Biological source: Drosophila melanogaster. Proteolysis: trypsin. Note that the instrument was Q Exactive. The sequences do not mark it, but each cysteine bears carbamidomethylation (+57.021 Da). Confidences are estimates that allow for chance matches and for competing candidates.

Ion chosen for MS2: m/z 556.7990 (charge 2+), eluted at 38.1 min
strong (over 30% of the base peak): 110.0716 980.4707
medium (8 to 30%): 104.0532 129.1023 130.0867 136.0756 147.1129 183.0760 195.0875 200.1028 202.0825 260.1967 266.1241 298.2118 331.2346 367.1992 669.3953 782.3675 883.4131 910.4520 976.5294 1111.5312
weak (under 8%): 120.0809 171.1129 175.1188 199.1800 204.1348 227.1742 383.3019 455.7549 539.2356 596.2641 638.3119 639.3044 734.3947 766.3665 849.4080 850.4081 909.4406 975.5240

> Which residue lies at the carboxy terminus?
Lysine [K].

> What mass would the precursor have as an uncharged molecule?
1111.583 Da, found by subtracting 1.00728 from the m/z and multiplying the difference by 2.

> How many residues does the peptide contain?
10 residues.

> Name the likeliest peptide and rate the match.
HGALCVQTVK
Confidence: 99%

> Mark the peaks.
- 110.07: imm H
- 129.10: y1-H2O
- 147.11: y1
- 195.09: b2
- 130.09: y1-NH3
- 266.12: b3
- 975.52: y9
- 850.41: b8-H2O isotope
- 849.41: b8-H2O
- 766.37: b7
- 638.31: b6
- 539.24: b5
- 734.39: y6